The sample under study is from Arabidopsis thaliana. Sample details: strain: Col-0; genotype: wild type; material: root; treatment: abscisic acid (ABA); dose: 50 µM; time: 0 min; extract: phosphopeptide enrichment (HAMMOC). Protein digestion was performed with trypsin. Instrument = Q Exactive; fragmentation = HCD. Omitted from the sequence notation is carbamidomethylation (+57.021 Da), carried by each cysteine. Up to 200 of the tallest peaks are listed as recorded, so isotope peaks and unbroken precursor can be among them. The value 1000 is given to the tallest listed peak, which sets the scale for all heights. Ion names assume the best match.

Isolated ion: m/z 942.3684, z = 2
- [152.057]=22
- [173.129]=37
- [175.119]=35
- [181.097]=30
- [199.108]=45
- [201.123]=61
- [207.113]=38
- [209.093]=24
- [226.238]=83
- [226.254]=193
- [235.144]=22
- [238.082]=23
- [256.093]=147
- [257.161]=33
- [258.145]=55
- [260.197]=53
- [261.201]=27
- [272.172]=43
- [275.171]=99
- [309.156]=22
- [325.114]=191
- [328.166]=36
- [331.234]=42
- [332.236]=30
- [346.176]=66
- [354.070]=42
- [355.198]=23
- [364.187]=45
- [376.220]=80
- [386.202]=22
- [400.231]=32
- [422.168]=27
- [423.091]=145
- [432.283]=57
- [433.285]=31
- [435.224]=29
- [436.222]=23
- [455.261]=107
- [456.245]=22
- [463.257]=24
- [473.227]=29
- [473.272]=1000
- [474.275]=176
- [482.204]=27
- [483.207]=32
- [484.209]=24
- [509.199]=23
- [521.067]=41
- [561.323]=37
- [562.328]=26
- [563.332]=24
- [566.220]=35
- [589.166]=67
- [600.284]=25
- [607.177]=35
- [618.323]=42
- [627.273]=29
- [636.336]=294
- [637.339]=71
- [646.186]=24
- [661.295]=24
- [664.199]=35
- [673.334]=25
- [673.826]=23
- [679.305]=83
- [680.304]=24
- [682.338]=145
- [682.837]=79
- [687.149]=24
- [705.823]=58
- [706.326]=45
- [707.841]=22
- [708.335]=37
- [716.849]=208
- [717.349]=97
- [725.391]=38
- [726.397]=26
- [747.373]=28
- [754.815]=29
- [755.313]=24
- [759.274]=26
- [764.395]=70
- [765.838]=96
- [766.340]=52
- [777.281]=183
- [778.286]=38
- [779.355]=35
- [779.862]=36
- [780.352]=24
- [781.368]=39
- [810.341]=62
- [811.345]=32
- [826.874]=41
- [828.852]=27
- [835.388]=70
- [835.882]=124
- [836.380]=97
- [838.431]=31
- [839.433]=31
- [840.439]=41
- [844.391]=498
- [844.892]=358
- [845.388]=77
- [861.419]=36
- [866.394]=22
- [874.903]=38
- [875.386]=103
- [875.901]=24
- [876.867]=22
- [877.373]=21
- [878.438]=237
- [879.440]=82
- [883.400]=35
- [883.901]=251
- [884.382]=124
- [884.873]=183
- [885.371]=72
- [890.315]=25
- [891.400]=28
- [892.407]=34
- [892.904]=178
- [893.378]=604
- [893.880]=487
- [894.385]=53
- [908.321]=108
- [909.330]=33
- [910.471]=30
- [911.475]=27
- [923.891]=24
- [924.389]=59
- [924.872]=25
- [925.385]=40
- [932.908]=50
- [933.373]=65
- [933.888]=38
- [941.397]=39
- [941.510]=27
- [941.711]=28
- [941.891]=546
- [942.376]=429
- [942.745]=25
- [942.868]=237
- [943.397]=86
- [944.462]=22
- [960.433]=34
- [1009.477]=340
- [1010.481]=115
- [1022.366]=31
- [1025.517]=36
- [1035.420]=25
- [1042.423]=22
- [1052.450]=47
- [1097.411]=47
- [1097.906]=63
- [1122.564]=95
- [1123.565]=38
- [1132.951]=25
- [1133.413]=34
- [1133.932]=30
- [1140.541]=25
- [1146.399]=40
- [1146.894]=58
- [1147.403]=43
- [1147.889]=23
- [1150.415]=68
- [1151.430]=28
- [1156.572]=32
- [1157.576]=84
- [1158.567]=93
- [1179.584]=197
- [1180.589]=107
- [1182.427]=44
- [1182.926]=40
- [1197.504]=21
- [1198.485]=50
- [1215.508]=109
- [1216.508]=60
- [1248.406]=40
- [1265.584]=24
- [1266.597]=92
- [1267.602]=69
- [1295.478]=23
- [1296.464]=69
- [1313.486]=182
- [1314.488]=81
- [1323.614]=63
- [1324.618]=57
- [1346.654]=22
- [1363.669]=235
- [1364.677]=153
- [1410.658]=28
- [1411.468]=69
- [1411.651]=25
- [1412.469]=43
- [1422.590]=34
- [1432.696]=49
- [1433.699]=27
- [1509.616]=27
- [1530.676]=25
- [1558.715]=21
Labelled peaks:
473.272	y4
893.378	precursor-H3PO4(2+)
893.880	precursor-H3PO4(2+) M+1
1009.477	y8
636.336	y5
878.438	y7
1363.669	y12
716.849	y13-H3PO4(2+)
1179.584	y10
777.281	b8-H3PO4
1313.486	b12-H3PO4
474.275	y4 M+1
1364.677	y12 M+1
256.093	b3-H3PO4
682.338	y12(2+)
423.091	b4-H3PO4
1010.481	y8 M+1
908.321	b9-H3PO4
1180.589	y10 M+1
455.261	y4-H2O
275.171	y2
717.349	y13-H3PO4(2+) M+1
765.838	y13(2+)
1122.564	y9
879.440	y7 M+1
1314.488	b12-H3PO4 M+1
376.220	y3
682.837	y12(2+) M+1
637.339	y5 M+1
764.395	y6
1411.468	b12
1150.415	b11-H3PO4
258.145	y2-NH3
894.385	precursor-H3PO4(2+) M+2
766.340	y13(2+) M+1
1432.696	y13-H3PO4
199.108	internal PT
1412.469	b12 M+1
618.323	y5-H2O
354.070	b3
521.067	b4
1248.406	b11
781.368	y14-H3PO4(2+)
778.286	b8-H3PO4 M+1
1123.565	y9 M+1
861.419	y7-NH3
664.199	b7-H3PO4
607.177	b6-H3PO4
909.330	b9-H3PO4 M+1
257.161	y2-H2O
1022.366	b10-H3PO4
181.097	internal PT-H2O
747.373	y6-NH3
1433.699	y13-H3PO4 M+1
600.284	internal PSGLMN
673.334	y12-H2O(2+)
1530.676	y13
687.149	b6-H2O
673.826	y12-NH3(2+)
355.198	internal PSGL
456.245	y4-NH3
1346.654	y12-NH3
Matches:
#1 S(ph)GES(ph)PSGLMNQYPTQK (prob. 99%)
Formula: C72H116N20O33P2S; Error: +0.7 ppm